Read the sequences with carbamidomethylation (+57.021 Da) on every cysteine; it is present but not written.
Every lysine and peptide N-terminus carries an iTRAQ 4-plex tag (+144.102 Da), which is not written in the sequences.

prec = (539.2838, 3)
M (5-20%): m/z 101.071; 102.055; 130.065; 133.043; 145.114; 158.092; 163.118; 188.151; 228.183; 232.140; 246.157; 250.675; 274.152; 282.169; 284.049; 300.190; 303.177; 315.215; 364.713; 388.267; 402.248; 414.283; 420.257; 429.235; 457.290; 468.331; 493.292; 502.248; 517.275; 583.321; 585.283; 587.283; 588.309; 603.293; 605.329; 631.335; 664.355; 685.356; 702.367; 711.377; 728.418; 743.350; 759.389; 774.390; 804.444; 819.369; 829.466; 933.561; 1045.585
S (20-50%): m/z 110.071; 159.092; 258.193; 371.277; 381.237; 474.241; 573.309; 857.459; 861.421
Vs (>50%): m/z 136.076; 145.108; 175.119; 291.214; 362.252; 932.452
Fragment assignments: 145.108 [cleaved tag] | 175.119 [y1] | 474.241 [y4] | 159.092 [imm. W] | 857.459 [b6] | 573.309 [y5] | 429.235 [b6²⁺] | 585.283 [y10-H2O²⁺] | 829.466 [a6] | 364.713 [b5²⁺] | 728.418 [b5] | 759.389 [y6] | 101.071 [imm. Q] | 102.055 [imm. E] | 232.140 [y2] | 158.092 [y1-NH3] | 300.190 [b4²⁺]
Assignment: RQVAEEWVNQGR
Estimated probability: 0.99
Formula: C66[13C]3H110N23[15N]O21
Intensity explained: 32%
Bonds covered: 7 of 11
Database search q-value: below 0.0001
From protein: N-acetylneuraminate lyase (Npl, Q9DCJ9)
Protein's organism: Mus musculus

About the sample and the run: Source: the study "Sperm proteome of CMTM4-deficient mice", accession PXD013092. Source species: Mus musculus. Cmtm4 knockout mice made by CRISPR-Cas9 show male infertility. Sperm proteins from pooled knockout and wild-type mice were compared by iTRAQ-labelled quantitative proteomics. Sample details: material: sperm; itraq mix: Cmtm4 knockout and wild type. The digestion used trypsin. Spectra from Q Exactive.